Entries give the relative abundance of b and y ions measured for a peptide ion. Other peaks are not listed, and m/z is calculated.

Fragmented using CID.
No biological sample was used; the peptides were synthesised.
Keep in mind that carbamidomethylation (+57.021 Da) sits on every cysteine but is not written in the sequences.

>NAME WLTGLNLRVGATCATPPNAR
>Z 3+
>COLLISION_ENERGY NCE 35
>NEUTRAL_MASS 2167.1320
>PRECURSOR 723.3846
|m/z (Th)|Rel. Int.|annotation|
|:-:|:-:|:-:|
|277.66|40|y5^2|
|300.17|80|b2|
|328.18|10|y6^2|
|401.22|60|b3|
|443.71|30|y8^2|
|457.25|30|y4|
|458.24|20|b4|
|477.78|10|b8^2|
|494.24|50|y9^2|
|527.31|20|b9^2|
|529.76|10|y10^2|
|554.30|509|y5|
|555.82|40|b10^2|
|558.27|20|y11^2|
|571.32|30|b5|
|591.34|60|b11^2|
|607.80|40|y12^2|
|641.87|100|b12^2|
|655.35|210|y6|
|685.85|150|y13^2|
|742.39|80|y14^2|
|757.40|130|b14^2|
|799.41|340|y15^2|
|807.92|280|b15^2|
|855.96|20|y16^2|
|856.45|90|b16^2|
|884.47|220|y17^2|
|886.42|90|y8|
|904.98|20|b17^2|
|934.99|999|y18^2|
|954.55|50|b8|
|962.00|20|b18^2|
|987.47|50|y9|
|991.53|40|y19^2|
|997.52|30|b19^2|
|1053.62|20|b9|
|1181.68|30|b11|
|1282.73|10|b12|

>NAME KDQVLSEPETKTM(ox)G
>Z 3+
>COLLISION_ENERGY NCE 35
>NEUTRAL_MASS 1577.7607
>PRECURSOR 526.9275
|m/z (Th)|Rel. Int.|annotation|
|:-:|:-:|:-:|
|292.67|20|b5^2|
|336.19|10|b6^2|
|390.18|999|y7^2|
|400.71|50|b7^2|
|452.22|20|y4|
|454.71|30|y8^2|
|471.26|50|b4|
|498.22|60|y9^2|
|513.76|40|b9^2|
|553.27|50|y5|
|554.76|30|y10^2|
|564.28|20|b10^2|
|584.34|120|b5|
|628.33|10|b11^2|
|671.37|40|b6|
|678.85|30|b12^2|
|682.31|40|y6|
|725.84|20|y13^2|
|752.37|10|b13^2|
|779.36|170|y7|
|800.41|380|b7|

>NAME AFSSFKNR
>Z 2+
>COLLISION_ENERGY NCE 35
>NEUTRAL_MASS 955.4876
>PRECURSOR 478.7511
|m/z (Th)|Rel. Int.|annotation|
|:-:|:-:|:-:|
|175.12|70|y1|
|219.11|200|b2|
|282.67|50|y4^2|
|289.16|140|y2|
|306.14|70|b3|
|326.18|90|y5^2|
|369.70|999|y6^2|
|393.18|20|b4|
|417.26|220|y3|
|443.23|310|y7^2|
|540.25|20|b5|
|564.33|240|y4|
|651.36|320|y5|
|668.34|10|b6|
|738.39|749|y6|
|782.38|30|b7|

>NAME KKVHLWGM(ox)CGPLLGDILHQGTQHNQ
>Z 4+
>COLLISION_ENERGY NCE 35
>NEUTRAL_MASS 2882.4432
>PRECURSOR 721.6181
|m/z (Th)|Rel. Int.|annotation|
|:-:|:-:|:-:|
|257.20|38|b2|
|261.12|89|y2|
|303.71|25|b5^2|
|356.27|51|b3|
|396.75|101|b6^2|
|398.18|152|y3|
|405.20|13|b10^3|
|406.69|51|y7^2|
|425.26|25|b7^2|
|430.88|38|y11^3|
|437.55|13|b11^3|
|475.22|316|y8^2|
|487.58|63|y13^3|
|493.32|164|b4|
|498.78|152|b8^2|
|512.94|51|b13^3|
|525.27|13|y14^3|
|526.24|38|y4|
|531.76|63|y9^2|
|557.63|139|y15^3|
|570.29|63|b15^3|
|576.63|76|y16^3|
|578.79|114|b9^2|
|588.30|493|y10^2|
|606.41|303|b5|
|607.30|632|b10^2|
|607.99|152|b16^3|
|627.28|76|y5|
|629.98|114|y17^3|
|645.81|114|y11^2|
|655.83|114|b11^2|
|674.32|911|y12^2|
|678.99|291|y18^3|
|684.31|531|y6|
|691.37|266|b18^3|
|697.99|177|y19^3|
|730.87|291|y13^2|
|734.06|240|b19^3|
|753.06|51|b20^3|
|760.02|493|y20^3|
|768.91|480|b13^2|
|786.75|51|b21^3|
|787.41|139|y14^2|
|792.49|392|b6|
|797.42|51|b14^2|
|797.72|278|y21^3|
|812.36|126|y7|
|829.43|253|b22^3|
|835.93|999|y15^2|
|843.40|392|y22^3|
|849.51|164|b7|
|854.94|645|b15^2|
|864.44|670|y16^2|
|875.12|316|b23^3|
|876.43|405|y23^3|
|911.48|266|b16^2|
|913.13|645|b24^3|
|919.12|582|y24^3|
|944.46|569|y17^2|
|949.42|228|y8|
|968.02|645|b17^2|
|996.54|63|b8|
|1017.98|51|y18^2|
|1036.55|139|b18^2|
|1046.49|316|y19^2|
|1062.51|63|y9|
|1100.58|25|b19^2|
|1139.53|89|y20^2|
|1156.58|25|b9|
|1175.59|25|y10|
|1179.61|25|b21^2|
|1196.07|38|y21^2|
|1213.60|76|b10|
|1243.64|89|b22^2|
|1264.60|13|y22^2|
|1314.13|13|y23^2|
|1347.64|38|y12|